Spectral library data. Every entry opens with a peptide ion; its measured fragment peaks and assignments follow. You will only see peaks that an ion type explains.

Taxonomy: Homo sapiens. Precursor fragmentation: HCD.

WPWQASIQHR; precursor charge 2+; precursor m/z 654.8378
711.394,1000 y6
839.451,607 y7
159.092,588 imm(W)
640.357,541 y5
1025.526,490 y8
284.142,435 b2
175.121,431 y1
256.146,349 a2
822.429,279 y7-NH3
440.241,251 y3
412.201,221 PWQ internal
1122.590,208 y9
312.180,96 y2
821.451,79 y7-H2O
452.208,61 b3-H2O
110.073,58 imm(H)
266.129,58 b2-H2O
Chance of being right: 0.99

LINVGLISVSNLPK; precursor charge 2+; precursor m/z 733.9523
1027.615,1000 y10
341.218,686 b3
199.181,619 a2
857.509,528 y8
744.425,526 y7
227.175,427 b2
1240.726,355 y12
186.124,304 NV-CO internal
244.165,286 y2
214.119,217 NV internal
558.325,199 y5
1126.683,192 y11
970.595,182 y9
384.225,175 INVG internal
480.285,157 b5-NH3
271.140,136 NVG internal
497.309,128 b5
657.394,128 y6
228.134,123 IN internal
412.293,118 a4
593.369,89 b6-NH3
610.394,85 b6
440.288,80 b4
1010.583,61 y10-NH3
1223.700,59 y12-NH3
129.103,55 y1-H2O
471.293,53 y4
357.250,49 y3
147.113,49 y1
327.202,47 INV internal
284.197,47 GLI internal
469.314,44 a5
226.155,41 y2-H2O
270.182,39 VGL internal
Chance of being right: 0.99

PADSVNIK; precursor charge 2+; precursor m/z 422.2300
675.365,1000 y6
746.404,806 y7
141.102,616 a2
129.102,497 y1-H2O
147.112,487 y1
169.096,330 b2
560.337,300 y5
416.175,276 DSVN internal
130.085,272 y1-NH3
374.238,267 y3
284.122,239 b3
584.263,161 b6
260.196,120 y2
353.142,101 b4-H2O
228.133,95 NI internal
473.303,84 y4
200.138,83 NI-CO internal
301.150,80 SVN internal
371.155,70 b4
452.212,61 b5-H2O
187.108,58 SV internal
357.211,56 y3-NH3
Chance of being right: 0.99

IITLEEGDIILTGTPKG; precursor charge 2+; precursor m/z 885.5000
199.181,1000 a2
301.187,761 y3
227.176,543 b2
310.213,499 b3-H2O
328.223,293 b3
204.134,272 y2
560.305,248 y6
673.388,222 y7
441.248,133 y5-H2O
1071.596,114 y11
186.124,107 y2-H2O
344.181,107 TLE internal
1200.649,104 y12
102.055,97 imm(E)
786.467,92 y8
459.257,91 y5
415.182,79 EGDI internal
302.098,78 EGD internal
286.140,78 GDI internal
Chance of being right: 0.99

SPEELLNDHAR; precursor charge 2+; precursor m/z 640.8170
725.372,1000 y6
612.287,826 y5
838.449,720 y7
383.216,658 y3
967.492,639 y8
1096.536,553 y9
597.297,548 y10++
157.098,384 a2
443.177,377 b4
185.092,231 b2
227.103,201 PE internal
314.135,159 b3
498.246,146 y4
356.148,145 PEE internal
556.259,144 b5
175.119,124 y1
296.125,106 b3-H2O
199.109,91 PE-CO internal
Chance of being right: 0.99

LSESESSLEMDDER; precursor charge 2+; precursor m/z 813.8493
1081.455,1000 y9
794.304,658 y6
994.422,601 y8
304.164,494 y2
1297.532,488 y11
665.261,474 y5
907.389,440 y7
1210.498,297 y10
312.158,274 b3-H2O
217.084,250 SE internal
201.125,223 b2
534.219,197 y4
183.114,180 b2-H2O
199.073,175 SE-H2O internal
419.191,166 y3
304.116,164 SES internal
1426.574,145 y12
173.130,142 a2
399.190,140 b4-H2O
286.106,131 SES-H2O internal
175.120,114 y1
1513.606,94 y13
417.201,94 b4
528.235,86 b5-H2O
330.168,86 b3
328.116,83 ESE-H2O internal
189.088,78 SE-CO internal
1192.488,69 y10-H2O
776.291,68 y6-H2O
433.160,65 SESE internal
1063.442,57 y9-H2O
1279.522,57 y11-H2O
546.243,55 b5
702.297,55 b7-H2O
615.267,52 b6-H2O
1408.574,49 y12-H2O
633.276,40 b6
976.410,36 y8-H2O
346.127,29 ESE internal
640.263,27 y11-H2O++
720.312,26 b7
Chance of being right: 0.99